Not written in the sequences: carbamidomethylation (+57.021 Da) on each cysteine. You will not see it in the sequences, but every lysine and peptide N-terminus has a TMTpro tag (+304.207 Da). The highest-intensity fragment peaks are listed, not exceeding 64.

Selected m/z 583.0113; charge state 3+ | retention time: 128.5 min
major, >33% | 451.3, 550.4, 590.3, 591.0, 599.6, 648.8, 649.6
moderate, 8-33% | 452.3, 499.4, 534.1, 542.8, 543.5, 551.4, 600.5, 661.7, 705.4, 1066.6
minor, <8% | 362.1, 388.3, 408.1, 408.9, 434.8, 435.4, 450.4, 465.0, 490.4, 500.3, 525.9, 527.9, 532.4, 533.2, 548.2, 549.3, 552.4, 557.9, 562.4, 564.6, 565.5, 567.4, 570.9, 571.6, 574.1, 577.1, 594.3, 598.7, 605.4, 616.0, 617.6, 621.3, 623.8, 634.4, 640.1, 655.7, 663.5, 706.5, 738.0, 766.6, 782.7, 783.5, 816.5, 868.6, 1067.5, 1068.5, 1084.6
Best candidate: ISEAYESLVK (confident, 99%)
Formula: C67[13C]14H133N13[15N]4O24 | Mass error: +3.4 ppm | Matched intensity: 67% | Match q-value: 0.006 | From protein: Angiomotin-like protein 1 (AMOTL1, Q8IY63) | Residues: 479-488 | Residues the ladder does not order: I1-E3
Annotation: 434.8 is b5++ | 451.3 is y1 | 452.3 is y1 13C | 499.4 is b6++ | 534.1 is b7-H2O++ | 542.8 is b7++ | 550.4 is y2 | 551.4 is y2 13C | 590.3 is b8-H2O++ | 599.6 is b8++ | 634.4 is b3 | 648.8 is b9++ | 663.5 is y3 | 705.4 is b4 | 706.5 is b4 13C | 868.6 is b5 | 1066.6 is b7-H2O | 1067.5 is b7-H2O 13C | 1084.6 is b7

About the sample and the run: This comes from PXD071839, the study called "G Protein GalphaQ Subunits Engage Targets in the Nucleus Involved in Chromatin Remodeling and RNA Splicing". The biological source of the sample is Homo sapiens. The sample: strain: HEK293A; material: cells; extract: streptavidin pulldown of biotinylated proteins; multiplexed conditions: Galphaq(Q209L)-TurboID, Galphaq(wild type)-TurboID, TurboID-CaaX control. The sample was digested using trypsin. Spectra were acquired by CID fragmentation; the instrument was Orbitrap Fusion. Fragment masses are of low resolution, good to about 0.5 m/z.